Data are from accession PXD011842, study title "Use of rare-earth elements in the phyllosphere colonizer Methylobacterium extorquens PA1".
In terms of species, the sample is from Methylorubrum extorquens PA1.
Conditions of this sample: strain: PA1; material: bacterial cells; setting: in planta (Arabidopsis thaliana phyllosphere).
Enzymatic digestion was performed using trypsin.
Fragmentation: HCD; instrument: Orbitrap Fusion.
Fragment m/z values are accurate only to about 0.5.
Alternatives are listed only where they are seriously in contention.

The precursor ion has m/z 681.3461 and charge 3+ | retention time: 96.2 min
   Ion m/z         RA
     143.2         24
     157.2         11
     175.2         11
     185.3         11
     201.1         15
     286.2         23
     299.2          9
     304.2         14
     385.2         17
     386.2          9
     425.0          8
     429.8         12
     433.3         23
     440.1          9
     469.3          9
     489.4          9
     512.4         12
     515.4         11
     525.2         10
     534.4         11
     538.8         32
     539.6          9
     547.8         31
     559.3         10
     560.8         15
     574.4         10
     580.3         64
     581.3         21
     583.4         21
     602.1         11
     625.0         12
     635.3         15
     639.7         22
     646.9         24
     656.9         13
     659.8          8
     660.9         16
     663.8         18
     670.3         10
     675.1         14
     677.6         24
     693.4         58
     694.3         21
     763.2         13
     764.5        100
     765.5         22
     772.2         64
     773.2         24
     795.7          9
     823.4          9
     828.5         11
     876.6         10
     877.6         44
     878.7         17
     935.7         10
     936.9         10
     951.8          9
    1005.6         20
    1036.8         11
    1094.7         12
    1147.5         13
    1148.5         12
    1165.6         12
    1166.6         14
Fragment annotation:
175.2 → y1 +R
304.2 → y2 +E
433.3 → y3 +E
580.3 → y4 +F
693.4 → y5 +L
764.5 → y6 +A
877.6 → y7 +L
659.8 → y12^2
201.1 → b2 +EA
512.4 → b10^2
1094.7 → b11 +A
547.8 → b11^2
1165.6 → b12 +A
583.4 → b12^2
157.2 → y1-18
286.2 → y2-18
1005.6 → b10-18
538.8 → b11-18^2
581.3 → y4 13C
694.3 → y5 13C
765.5 → y6 13C
878.7 → y7 13C
Potential peptides:
1) EAGLTHDGLEAALALFEER	secure
Modified residues: none | Formula: C89H140N24O31 | Precursor error: +2.4 ppm | Share of listed intensity explained: 50% | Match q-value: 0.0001 | Protein match: ATP phosphoribosyltransferase regulatory subunit (KEC54_08665, A0AAX3WJA5) | Residues: 282-300